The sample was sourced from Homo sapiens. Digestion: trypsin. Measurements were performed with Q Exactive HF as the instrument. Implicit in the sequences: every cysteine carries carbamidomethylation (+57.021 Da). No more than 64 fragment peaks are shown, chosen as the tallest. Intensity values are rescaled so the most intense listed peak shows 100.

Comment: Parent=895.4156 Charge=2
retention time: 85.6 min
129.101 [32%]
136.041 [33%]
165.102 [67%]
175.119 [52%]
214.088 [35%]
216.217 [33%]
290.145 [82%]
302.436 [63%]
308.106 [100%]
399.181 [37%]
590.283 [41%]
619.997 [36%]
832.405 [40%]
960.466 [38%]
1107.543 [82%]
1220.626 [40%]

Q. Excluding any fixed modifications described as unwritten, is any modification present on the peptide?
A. None.

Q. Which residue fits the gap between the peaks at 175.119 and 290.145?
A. Gap of 115.026 observed, consistent with residue mass 115.027 for aspartate (D).

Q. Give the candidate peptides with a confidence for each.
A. FCFDLFQEIGKDDR
Confidence in the match: high
Other candidates: none found

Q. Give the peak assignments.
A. y1 (175.119); y2 (290.145); y5 (590.283); y7 (832.405); y8 (960.466); y9 (1107.543); y10 (1220.626); b2 (308.106)

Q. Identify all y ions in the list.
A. y1, y2, y5, y7, y8, y9 and y10.

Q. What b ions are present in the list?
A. b2.